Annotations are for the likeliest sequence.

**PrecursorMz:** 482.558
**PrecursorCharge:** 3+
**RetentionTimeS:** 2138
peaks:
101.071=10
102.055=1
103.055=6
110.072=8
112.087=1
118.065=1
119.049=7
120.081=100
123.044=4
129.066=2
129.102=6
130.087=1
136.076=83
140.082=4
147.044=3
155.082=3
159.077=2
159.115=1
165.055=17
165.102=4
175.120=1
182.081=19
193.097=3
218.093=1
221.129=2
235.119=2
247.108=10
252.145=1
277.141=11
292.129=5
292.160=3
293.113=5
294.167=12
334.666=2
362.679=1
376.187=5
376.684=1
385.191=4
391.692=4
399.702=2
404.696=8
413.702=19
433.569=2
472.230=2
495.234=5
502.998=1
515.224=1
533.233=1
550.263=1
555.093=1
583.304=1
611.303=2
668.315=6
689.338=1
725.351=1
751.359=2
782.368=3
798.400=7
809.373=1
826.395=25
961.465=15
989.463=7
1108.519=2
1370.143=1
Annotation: 182.081 = y1, 294.167 = b2, 611.303 = b5, 334.666 = b6^2+, 385.191 = b7^2+, 826.395 = b8, 413.702 = b8^2+, 989.463 = b9, 495.234 = b9^2+, 292.129 = y2-18, 293.113 = y2-17, 277.141 = b2-17, 751.359 = b7-18, 376.187 = b7-18^2+, 809.373 = b8-17, 404.696 = b8-18^2+, 798.400 = a8, 961.465 = a9, 155.082 = int. PG, 159.077 = int. GT, 533.233 = int. PGYGTG, 101.071 = imm. Q, 110.072 = imm. H, 112.087 = imm. R-17, 120.081 = imm. F, 136.076 = imm. Y
Rank 1: HRPGYGTGYFQY [confident]
Modifications: none | Elemental formula: C68H88N18O18 | Monoisotopic mass: 1444.6524 Da | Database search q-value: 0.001 | Protein match: Protein-lysine 6-oxidase (Lox, P16636) | Residues: 193-204 | Neutral mass: 1444.652 Da | Termini: one end was not made by the enzyme | Stretches of unproven order: H1-R2, P3-Y5, F10-Q11

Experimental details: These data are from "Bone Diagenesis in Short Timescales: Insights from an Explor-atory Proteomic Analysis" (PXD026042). Organism: Rattus rattus. Sample conditions: material: limb bone; extract: acid-insoluble guanidine hydrochloride extract. The digesting enzyme was trypsin. MS instrument: Q Exactive HF.